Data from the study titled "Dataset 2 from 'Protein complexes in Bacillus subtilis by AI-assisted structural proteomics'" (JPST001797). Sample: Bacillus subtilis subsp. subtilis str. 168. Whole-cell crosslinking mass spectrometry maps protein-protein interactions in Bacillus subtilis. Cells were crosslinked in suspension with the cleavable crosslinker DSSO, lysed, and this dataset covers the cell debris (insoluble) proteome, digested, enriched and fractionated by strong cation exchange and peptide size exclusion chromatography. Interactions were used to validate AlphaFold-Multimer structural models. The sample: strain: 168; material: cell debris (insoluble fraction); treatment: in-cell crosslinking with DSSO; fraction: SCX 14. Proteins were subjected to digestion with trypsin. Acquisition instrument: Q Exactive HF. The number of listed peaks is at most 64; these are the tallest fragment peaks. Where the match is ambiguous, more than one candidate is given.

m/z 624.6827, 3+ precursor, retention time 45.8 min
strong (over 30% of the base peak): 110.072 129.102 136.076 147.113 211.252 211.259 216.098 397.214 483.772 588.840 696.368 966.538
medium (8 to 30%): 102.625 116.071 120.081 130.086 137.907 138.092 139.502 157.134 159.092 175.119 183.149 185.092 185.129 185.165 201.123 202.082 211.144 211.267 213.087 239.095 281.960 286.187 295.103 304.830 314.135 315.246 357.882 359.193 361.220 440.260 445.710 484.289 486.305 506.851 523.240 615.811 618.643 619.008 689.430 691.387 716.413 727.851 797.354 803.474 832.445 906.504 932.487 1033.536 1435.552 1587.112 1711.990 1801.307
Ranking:
1. RDVLPDPIYNSKLVSR	very high, 99%
Molecular formula: C83H138N24O25
Monoisotopic mass: 1871.0265 Da
Share of listed intensity explained: 33%
Backbone bonds with an ion: 8 of 15
Source protein: Small ribosomal subunit protein uS7 (rpsG, P21469)
Stretches of unproven order: R1-L4, P5-D6, S11-L13, V14-S15
Fragment assignments:
136.076: imm. Y
175.119: y1
361.220: y3
397.214: b7++
483.772: y8++
484.289: b4
588.840: y10++
619.008: p-NH3+++
689.430: y6
696.368: b6
803.474: y7
906.504: b8
966.538: y8